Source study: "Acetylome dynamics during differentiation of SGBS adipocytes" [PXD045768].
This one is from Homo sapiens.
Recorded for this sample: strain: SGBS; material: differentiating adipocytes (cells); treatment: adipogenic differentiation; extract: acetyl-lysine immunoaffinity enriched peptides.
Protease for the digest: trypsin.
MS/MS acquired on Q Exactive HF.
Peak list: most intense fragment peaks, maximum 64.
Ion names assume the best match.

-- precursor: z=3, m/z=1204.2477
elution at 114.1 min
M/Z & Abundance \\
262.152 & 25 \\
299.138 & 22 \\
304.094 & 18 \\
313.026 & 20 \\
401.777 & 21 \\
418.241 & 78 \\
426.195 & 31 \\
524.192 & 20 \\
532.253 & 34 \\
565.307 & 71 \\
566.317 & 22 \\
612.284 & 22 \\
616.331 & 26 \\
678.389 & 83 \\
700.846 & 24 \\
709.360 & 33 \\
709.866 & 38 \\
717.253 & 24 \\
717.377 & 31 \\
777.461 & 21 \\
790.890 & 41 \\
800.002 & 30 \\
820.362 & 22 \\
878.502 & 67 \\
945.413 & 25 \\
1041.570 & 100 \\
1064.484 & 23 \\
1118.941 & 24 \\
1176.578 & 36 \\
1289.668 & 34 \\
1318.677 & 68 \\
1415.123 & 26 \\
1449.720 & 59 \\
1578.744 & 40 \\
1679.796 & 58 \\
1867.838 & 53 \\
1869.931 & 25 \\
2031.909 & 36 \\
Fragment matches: y2 262.152 | y4 418.241 | y5 565.307 | y6 678.389 | y7 777.461 | y8 878.502 | y9 1041.570 | y11 1318.677 | y12 1449.720 | y13 1578.744 | y14 1679.796 | y16 1867.838 | b5 612.284 | b7 820.362 | b10²⁺ 532.253 | b11 1176.578 | b12 1289.668 | b13²⁺ 709.360 | b14²⁺ 790.890 | b13-NH3²⁺ 700.846 | int. PNVD 426.195 | b13²⁺+i 709.866
Peptide call: WPNVDAHSGVLLQYYGMTEMNYYTVLFGVSR
Est. probability: 0.99
Theoretical neutral mass: 3609.7061 Da
Precursor mass error: +4.2 ppm
Explained intensity: 73%
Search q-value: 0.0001
Protein: Citrate synthase, mitochondrial (CS, O75390)
Protein positions: 398-428
Observed mass: 3609.721 Da
Peptide ends: one end was not made by the enzyme
Stretches of unproven order: W1-D5, A6-H7, S8-V10, G16-M17, N21-Y22, G28-V29, S30-R31